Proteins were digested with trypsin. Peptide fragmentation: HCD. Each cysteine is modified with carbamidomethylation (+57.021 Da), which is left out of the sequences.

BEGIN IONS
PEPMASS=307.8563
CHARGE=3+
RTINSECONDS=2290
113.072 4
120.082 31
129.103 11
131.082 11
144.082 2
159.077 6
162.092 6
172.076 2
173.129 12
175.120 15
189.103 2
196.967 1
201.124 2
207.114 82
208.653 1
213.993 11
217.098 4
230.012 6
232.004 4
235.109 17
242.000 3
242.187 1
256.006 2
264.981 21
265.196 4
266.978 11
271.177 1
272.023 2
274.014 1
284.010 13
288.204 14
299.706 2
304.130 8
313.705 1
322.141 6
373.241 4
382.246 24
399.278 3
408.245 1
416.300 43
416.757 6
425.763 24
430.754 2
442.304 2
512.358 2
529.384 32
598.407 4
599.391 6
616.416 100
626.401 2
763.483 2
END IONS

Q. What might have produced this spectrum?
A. ASFSIKIR (0.99)

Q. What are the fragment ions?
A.
120.082	F immonium
131.082	a2
159.077	b2
173.129	int SI-CO
175.120	y1
201.124	int SI
207.114	int SF-CO
208.653	y3^2
217.098	int SF-H2O
235.109	int SF
242.187	int IK
265.196	y4^2
271.177	y2-NH3
288.204	y2
299.706	y5-H2O^2
304.130	int SFS-H2O
322.141	int SFS
373.241	y6-H2O^2
382.246	y6^2
416.300	y3
416.757	y7-H2O^2
425.763	y7^2
442.304	int SIKI
512.358	y4-NH3
529.384	y4
598.407	y5-H2O
599.391	y5-NH3
616.416	y5
763.483	y6

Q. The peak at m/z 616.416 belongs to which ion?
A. The ion observed at m/z 616.416 is y5. It represents the last 5 residues (SIKIR), charge 1+.